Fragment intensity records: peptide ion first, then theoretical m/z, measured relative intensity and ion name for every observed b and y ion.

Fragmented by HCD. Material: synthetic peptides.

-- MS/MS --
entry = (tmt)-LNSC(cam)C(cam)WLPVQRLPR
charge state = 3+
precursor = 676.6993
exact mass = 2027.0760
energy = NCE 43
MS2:
272.172 <100> y2
704.360 <83> b4
175.119 <82> y1
864.391 <80> b5
457.297 <76> b2
544.329 <65> b3
343.254 <62> b1
433.272 <42> y7++
865.537 <38> y7
385.256 <31> y3
1050.470 <14> b6
489.814 <10> y8++
843.422 <8> y13++
271.182 <6> y4++
541.357 <6> y4
978.621 <6> y8
335.211 <4> y5++
582.854 <4> y9++
669.415 <4> y5
768.484 <4> y6
786.400 <4> y12++
1163.554 <4> b7
384.746 <3> y6++
662.869 <3> y10++
742.884 <1> y11++

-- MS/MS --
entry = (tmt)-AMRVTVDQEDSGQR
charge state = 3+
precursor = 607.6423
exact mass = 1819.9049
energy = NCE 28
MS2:
501.784 <100> b7++
687.848 <90> b10++
447.231 <50> y4
819.359 <30> y7
630.334 <10> b9++

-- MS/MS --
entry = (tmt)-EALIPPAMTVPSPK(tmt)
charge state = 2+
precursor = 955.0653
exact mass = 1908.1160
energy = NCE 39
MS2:
543.334 <100> b3
657.413 <72> y4
430.250 <55> b2
473.328 <51> y2
656.418 <41> b4
359.213 <16> b1
376.276 <7> y1
1253.713 <6> y10
560.361 <5> y3
627.360 <5> y10++
756.482 <4> y5
857.529 <3> y6
988.570 <1> y7
1156.660 <1> y9